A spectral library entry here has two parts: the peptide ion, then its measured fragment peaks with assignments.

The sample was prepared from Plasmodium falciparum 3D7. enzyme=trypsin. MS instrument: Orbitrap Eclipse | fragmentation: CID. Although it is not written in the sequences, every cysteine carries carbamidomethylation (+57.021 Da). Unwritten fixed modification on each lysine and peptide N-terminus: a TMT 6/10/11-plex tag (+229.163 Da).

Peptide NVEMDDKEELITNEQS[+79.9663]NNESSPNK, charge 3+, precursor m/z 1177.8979
1774.930=189 <b(11)>
1659.778=297 <y(13)-H3PO4>
1415.668=328
1406.661=170 <y(20)-NH3^2+>
1386.631=193
1357.654=187 <y(19)^2+>
1337.643=330
1315.646=218 <y(10)-H3PO4>
1309.165=542 <y(19)-H3PO4^2+ iso1>
1308.663=235 <y(19)-H3PO4^2+>
1300.148=298 <y(18)^2+>
1251.651=645 <y(18)-H3PO4^2+ iso1>
1251.149=355 <y(18)-H3PO4^2+>
1242.639=198
1216.100=181
1187.588=240 <y(9)-H3PO4>
1159.078=323 <b(16)-H3PO4^2+ iso1>
1158.576=172 <b(16)-H3PO4^2+>
1151.576=203
1133.565=272
1127.891=275
1124.567=479 <b(15)^2+ iso1>
1124.065=298 <b(15)^2+>
1118.564=379 <y(8)>
1060.036=451 <b(14)^2+>
1004.523=185 <y(7)>
996.015=409 <b(13)^2+ iso1>
995.514=219 <b(13)^2+>
938.492=194 <b(12)^2+>
933.419=999 <b(6)>
890.478=170 <y(6)>
888.470=726 <b(11)^2+ iso1>
887.969=612 <b(11)^2+>
831.427=393 <b(10)^2+>
818.392=773 <b(5)>
774.885=388 <b(9)^2+>
761.436=404 <y(5)>
674.404=264 <y(4)>
587.372=714 <y(3)>
572.324=183 <b(3)>
Confidence in the match: 0.99